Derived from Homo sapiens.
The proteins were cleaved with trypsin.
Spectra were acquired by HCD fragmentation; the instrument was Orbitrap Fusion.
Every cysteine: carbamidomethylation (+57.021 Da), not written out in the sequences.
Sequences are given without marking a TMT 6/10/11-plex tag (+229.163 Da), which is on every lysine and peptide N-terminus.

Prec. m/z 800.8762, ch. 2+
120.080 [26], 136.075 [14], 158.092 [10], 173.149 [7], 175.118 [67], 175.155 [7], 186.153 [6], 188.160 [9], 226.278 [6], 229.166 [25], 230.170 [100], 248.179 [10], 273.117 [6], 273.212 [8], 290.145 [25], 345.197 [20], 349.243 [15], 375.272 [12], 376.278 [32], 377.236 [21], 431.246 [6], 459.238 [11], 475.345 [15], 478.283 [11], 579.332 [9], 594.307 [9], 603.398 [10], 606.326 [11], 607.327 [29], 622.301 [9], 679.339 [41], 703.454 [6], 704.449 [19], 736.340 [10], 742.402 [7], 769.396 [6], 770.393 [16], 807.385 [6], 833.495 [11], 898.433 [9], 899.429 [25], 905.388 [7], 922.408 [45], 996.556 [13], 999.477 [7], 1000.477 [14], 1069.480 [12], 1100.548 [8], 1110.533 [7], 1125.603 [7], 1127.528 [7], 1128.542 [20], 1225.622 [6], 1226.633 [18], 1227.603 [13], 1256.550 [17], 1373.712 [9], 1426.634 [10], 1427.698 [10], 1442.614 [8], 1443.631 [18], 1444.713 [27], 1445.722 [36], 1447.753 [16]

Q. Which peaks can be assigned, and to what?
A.
| m/z | ion |
|---|---|
| 175.12 | y1 +R |
| 290.15 | y2 +D |
| 679.34 | y5 +FLE |
| 1256.55 | y10 |
| 345.20 | b1 +D |
| 459.24 | b2 +N |
| 622.30 | b3 +Y |
| 736.34 | b4 +N |
| 807.39 | b5 +A |
| 922.41 | b6 +D |
| 1069.48 | b7 +F |
| 1426.63 | b10 +LED |
| 158.09 | y1-NH3 |
| 273.12 | y2-NH3 |
| 905.39 | b6-NH3 |
| 431.25 | a2 |
| 594.31 | a3 |
| 120.08 | imm F |
| 136.08 | imm Y |
| 230.17 | tag ion |

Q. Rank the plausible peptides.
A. DNYNADFLEDR
Match probability: 0.99